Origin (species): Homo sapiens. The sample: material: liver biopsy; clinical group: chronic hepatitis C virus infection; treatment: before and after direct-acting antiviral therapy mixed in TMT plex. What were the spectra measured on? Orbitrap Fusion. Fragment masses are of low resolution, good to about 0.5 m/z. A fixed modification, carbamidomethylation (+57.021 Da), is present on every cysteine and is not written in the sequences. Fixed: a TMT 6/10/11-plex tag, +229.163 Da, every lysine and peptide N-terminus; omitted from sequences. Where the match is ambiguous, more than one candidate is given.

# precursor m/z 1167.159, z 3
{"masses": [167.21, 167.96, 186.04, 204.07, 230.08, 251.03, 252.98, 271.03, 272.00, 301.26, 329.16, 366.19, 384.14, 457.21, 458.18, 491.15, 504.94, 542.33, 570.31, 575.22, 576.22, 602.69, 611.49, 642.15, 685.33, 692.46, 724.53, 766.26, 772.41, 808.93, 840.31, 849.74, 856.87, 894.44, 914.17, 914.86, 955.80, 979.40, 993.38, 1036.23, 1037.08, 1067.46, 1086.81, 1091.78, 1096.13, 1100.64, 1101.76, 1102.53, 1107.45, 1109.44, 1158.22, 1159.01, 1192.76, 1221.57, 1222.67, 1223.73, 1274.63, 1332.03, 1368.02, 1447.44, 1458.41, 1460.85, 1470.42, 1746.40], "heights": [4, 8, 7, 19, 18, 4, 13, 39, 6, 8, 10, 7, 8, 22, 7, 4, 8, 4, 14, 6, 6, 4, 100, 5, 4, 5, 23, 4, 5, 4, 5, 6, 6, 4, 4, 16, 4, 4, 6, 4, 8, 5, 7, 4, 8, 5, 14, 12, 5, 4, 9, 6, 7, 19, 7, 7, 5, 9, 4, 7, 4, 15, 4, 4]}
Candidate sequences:
* VQIPVSRPDPEPVS(ph)DNEEDS(ph)YDEEIHD [0.95]
Formula: C139[13C]4H218N35[15N]O62P2
Calculated monoisotopic mass: 3498.4592 Da
Bond coverage: 9 of 26
Protein match: Tight junction protein 1 (TJP1, Q07157)
Protein positions: 112-138
Measured neutral mass: 3498.455 Da
Peak identities: y_2 271.03, y_3 384.14, y_5 642.15, y_17 2+ 1091.78, b_1 329.16, b_2 457.21, b_3 570.31, b_9 1221.57, b_9 2+ 611.49, b_11 2+ 724.53, y_2-H2O 252.98, y_3-H2O 366.19, b_14-H3PO4 2+ 856.87, b_15-H3PO4 2+ 914.86, b_17-H3PO4 2+ 1036.23, b_18-H3PO4 2+ 1100.64, b_19-H3PO4 2+ 1158.22, a_1 301.26, a_3 542.33, b_2 iso1 458.18, b_9 iso1 1222.67